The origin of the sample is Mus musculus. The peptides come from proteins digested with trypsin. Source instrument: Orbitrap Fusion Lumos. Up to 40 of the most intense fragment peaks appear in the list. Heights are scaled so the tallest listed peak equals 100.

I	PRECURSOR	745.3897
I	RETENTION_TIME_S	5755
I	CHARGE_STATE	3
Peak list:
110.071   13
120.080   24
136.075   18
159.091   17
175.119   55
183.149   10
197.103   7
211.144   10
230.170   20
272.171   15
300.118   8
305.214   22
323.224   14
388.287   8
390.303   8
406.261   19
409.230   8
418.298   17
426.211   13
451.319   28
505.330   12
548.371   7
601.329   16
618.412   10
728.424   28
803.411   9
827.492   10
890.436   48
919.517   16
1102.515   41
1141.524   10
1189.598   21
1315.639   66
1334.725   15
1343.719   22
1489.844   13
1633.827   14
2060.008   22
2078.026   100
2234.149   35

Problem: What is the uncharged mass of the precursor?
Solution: 2233.147 Da, calculated as (m/z − 1.00728) × 3.

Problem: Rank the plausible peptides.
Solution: [TMTpro]-LSLWDGRPDSMAPLTDR (confidence 99%)

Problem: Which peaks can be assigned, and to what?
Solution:
mz,ion
159.09,imm. W
175.12,y1
183.15,internal PL-CO
211.14,internal PL
300.12,internal PDS
305.21,whole tag
390.30,a1
418.30,b1
426.21,internal DGRP
505.33,b2
601.33,y5
618.41,b3
803.41,y7
890.44,y8
919.52,b5
1102.52,y10
1315.64,y12
1633.83,b12
2234.15,precursor

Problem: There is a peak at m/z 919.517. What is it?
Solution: The peak at m/z 919.517 is b5: the first 5 residues (LSLWD), charge 1+.